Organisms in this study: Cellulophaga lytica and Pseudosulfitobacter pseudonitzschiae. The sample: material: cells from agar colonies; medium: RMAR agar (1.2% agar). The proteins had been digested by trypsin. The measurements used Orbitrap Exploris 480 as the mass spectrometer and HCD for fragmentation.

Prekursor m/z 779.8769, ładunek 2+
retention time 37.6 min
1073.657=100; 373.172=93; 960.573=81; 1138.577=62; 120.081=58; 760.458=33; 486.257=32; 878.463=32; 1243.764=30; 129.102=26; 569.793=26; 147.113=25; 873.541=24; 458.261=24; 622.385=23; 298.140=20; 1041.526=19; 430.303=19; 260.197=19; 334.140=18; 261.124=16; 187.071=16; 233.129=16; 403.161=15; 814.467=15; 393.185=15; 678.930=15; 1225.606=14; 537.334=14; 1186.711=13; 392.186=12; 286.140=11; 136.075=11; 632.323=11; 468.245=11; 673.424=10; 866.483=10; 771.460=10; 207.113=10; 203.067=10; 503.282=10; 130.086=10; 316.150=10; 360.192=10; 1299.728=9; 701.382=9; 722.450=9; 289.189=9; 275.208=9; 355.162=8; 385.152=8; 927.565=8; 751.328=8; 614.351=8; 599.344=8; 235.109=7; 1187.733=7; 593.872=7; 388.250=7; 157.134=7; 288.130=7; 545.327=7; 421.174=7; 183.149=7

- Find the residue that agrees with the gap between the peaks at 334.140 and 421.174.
  It works out to 87.034, which fits serine (S) (residue mass 87.032).

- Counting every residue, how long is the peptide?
  Length: 14 residues.

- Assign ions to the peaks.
  imm F 120.081
y1-H2O 129.102
y1-NH3 130.086
imm Y 136.075
y1 147.113
b2 187.071
int. DVA 286.140
y3 289.189
b3 334.140
int. PYV 360.192
b4-H2O 403.161
b4 421.174
y5-NH3 486.257
y5 503.282
y10²⁺ 569.793
y6 632.323
int. PYVFED 751.328
y8 878.463
y9 1041.526
y10 1138.577
y11 1225.606

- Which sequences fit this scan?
  1. EGFSPYVFEDVAAK (99%)
Apparently also in the isolation window: DSLGILSLSKDGILK (2+), giving b2 203.067, y2 260.197, b3 316.150, b4 373.172, y4 430.303, y5 545.327, b6 599.344, y6 673.424, y7 760.458, y8 873.541, y9 960.573, y10 1073.657, y12 1243.764